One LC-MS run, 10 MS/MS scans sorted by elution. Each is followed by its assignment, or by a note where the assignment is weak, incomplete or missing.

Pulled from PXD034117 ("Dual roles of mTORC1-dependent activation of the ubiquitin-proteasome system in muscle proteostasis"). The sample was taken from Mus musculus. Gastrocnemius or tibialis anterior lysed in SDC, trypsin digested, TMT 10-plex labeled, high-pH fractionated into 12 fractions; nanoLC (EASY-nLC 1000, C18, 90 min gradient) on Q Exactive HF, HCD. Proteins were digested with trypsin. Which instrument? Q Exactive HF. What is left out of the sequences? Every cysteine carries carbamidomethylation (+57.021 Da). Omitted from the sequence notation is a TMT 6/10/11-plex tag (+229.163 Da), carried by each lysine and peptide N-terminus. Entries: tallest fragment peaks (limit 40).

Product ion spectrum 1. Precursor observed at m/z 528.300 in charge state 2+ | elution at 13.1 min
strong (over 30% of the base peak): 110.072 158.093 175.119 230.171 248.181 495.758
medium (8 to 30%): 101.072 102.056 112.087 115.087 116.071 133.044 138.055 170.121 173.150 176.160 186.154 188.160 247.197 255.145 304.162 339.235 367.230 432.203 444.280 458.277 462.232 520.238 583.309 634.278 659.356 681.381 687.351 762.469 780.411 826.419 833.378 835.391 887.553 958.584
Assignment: unidentified

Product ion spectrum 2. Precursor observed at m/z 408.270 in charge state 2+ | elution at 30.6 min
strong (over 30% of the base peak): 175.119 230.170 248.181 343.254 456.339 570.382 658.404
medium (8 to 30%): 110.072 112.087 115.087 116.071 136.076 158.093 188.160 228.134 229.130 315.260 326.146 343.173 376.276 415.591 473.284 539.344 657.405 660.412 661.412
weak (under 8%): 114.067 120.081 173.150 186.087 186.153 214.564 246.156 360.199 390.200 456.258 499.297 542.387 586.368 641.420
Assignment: unassigned

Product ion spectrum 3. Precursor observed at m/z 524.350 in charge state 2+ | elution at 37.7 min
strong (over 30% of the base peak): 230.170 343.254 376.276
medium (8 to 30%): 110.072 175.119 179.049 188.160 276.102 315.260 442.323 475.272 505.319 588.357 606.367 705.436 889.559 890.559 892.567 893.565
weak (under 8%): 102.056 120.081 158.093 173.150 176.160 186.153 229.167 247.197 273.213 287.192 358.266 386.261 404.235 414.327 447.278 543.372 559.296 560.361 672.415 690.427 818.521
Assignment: unassigned

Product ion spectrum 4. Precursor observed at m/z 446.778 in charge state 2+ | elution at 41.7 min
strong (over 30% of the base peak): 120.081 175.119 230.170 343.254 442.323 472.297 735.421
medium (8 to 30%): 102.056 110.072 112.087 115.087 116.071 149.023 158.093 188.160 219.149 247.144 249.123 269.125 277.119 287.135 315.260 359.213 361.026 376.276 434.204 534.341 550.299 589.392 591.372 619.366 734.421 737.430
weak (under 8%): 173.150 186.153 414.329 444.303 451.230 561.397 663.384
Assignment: unknown

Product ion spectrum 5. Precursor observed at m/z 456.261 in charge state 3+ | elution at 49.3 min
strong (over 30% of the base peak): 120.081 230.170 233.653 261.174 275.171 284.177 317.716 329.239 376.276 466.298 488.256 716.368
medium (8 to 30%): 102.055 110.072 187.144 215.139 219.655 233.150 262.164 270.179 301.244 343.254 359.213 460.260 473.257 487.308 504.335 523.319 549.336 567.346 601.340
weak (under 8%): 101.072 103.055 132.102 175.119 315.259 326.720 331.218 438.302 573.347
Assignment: EELDFQK [0.90]
Peak annotations:
imm Q	101.07
imm E	102.06
imm F	120.08
tag ion	230.17
a(1)	331.22
b(1)	359.21
y(1)	376.28
a(2)	460.26
y(2)-NH3	487.31
b(2)	488.26
y(2)	504.34
a(3)	573.35
b(3)	601.34
b(4)	716.37

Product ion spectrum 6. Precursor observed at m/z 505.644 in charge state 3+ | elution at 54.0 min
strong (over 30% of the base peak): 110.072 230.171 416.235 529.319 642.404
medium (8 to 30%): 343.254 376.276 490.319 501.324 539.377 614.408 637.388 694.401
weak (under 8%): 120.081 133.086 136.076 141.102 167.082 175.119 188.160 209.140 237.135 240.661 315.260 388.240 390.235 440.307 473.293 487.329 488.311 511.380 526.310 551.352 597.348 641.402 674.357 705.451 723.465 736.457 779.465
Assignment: GELIHVFNK [0.99]
Peak annotations:
imm H	110.07
imm F	120.08
internal HV-CO	209.14
tag ion	230.17
internal HV	237.14
y(1)	376.28
a(2)	388.24
b(5)²⁺	390.24
b(2)	416.24
y(2)-NH3	473.29
y(2)	490.32
a(3)	501.32
b(3)	529.32
a(4)	614.41
y(3)	637.39
b(4)	642.40
y(4)	736.46
b(5)	779.47
Probably mixed in: LPVPSVPATIHR (3+), giving y(1) 175.12, b(2) 440.31, y(4) 526.31, b(3) 539.38, y(5) 597.35, y(6) 694.40, b(5) 723.47

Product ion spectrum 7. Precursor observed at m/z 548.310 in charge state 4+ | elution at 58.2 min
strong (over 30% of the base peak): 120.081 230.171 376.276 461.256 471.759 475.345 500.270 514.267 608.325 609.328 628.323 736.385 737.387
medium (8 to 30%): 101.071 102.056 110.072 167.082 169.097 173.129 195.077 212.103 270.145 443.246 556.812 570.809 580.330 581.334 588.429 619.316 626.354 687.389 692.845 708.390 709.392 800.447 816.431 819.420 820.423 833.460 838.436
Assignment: unidentified

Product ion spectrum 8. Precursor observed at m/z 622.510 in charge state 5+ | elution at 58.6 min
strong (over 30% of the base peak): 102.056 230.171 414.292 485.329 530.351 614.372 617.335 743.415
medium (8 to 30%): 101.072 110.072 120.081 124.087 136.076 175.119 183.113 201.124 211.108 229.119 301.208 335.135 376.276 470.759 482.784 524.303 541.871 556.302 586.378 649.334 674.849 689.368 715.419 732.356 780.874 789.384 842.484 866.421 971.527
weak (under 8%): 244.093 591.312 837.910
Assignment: ALAEEVEVQDGPNDDGEM(+15.99)FMRPGK [0.80]; ALAEEVEVQDGPNDDGEMFM(+15.99)RPGK [0.20]
Peak annotations (first sequence):
imm Q	101.07
imm E	102.06
imm F	120.08
internal EV-CO	201.12
internal EV-H2O	211.11
internal EV	229.12
tag ion	230.17
internal QD	244.09
b(1)	301.21
y(1)	376.28
b(2)	414.29
y(6)²⁺	482.78
b(3)	485.33
y(7)-CH4SO²⁺	524.30
y(3)	530.35
y(7)²⁺	556.30
a(4)	586.38
b(4)	614.37
y(9)-CH4SO²⁺	617.34
y(9)²⁺	649.33
a(5)	715.42
b(5)	743.42
b(6)	842.48
b(7)	971.53

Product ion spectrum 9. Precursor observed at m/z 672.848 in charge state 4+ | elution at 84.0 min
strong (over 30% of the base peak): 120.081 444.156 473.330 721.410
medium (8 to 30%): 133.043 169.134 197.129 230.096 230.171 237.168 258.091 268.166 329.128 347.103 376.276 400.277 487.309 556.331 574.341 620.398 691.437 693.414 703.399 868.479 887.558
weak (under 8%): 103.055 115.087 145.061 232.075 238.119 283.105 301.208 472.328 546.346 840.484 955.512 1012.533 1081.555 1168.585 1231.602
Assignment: AVSSFFSGSCVPCADPVAFPK [0.99]
Peak annotations:
imm F	120.08
imm C(cam)	133.04
internal SG	145.06
internal VP-CO	169.13
internal VP	197.13
internal PC-CO	230.10
tag ion	230.17
internal CA	232.08
y(2)²⁺	237.17
internal PC	258.09
internal PVA	268.17
b(1)	301.21
internal PCA	329.13
internal CAD	347.10
y(1)	376.28
b(2)	400.28
internal PCAD	444.16
y(2)	473.33
b(3)	487.31
a(4)	546.35
b(4)-H2O	556.33
b(4)	574.34
y(3)	620.40
y(4)	691.44
a(5)	693.41
b(5)-H2O	703.40
b(5)	721.41
a(6)	840.48
b(6)	868.48
y(6)	887.56
b(7)	955.51
b(8)	1012.53
b(9)-H2O	1081.56

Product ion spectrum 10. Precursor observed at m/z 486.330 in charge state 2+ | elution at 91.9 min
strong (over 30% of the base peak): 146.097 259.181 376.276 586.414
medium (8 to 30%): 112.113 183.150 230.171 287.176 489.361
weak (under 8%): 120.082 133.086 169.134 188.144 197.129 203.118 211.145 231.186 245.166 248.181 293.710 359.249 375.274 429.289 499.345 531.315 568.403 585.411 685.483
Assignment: none found